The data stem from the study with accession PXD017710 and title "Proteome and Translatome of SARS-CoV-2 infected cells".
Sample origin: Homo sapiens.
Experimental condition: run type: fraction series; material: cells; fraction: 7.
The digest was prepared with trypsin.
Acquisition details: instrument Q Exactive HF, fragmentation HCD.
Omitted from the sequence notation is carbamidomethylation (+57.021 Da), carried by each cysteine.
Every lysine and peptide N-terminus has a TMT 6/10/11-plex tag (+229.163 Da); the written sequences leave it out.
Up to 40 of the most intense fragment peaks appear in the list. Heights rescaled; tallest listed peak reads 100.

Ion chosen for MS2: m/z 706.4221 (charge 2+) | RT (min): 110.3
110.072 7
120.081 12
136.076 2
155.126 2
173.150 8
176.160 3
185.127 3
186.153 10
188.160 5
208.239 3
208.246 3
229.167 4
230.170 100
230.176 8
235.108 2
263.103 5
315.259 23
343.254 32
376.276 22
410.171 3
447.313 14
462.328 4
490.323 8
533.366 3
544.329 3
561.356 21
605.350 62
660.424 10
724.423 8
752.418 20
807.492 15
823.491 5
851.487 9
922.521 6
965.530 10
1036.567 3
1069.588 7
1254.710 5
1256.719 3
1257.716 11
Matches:
  LFDFVNAK	0.99
Mass error: +1.4 ppm; Bond coverage: 7 of 7; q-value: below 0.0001; From protein: FACT complex subunit SSRP1 (SSRP1, Q08945); Protein positions: 414-421; Order not shown by the fragments: none
Fragment annotation: y1 376.276, y2 447.313, y3 561.356, y4 660.424, y5 807.492, y6 922.521, y7 1069.588, b1 343.254, b2 490.323, b3 605.350, b4 752.418, b5 851.487, b6 965.530, b7 1036.567, y3-17 544.329, a1 315.259, a2 462.328, a4 724.423, a5 823.491, internal FD-28 235.108, internal FD 263.103, internal FDF 410.171, imm. F 120.081, tag ion 230.170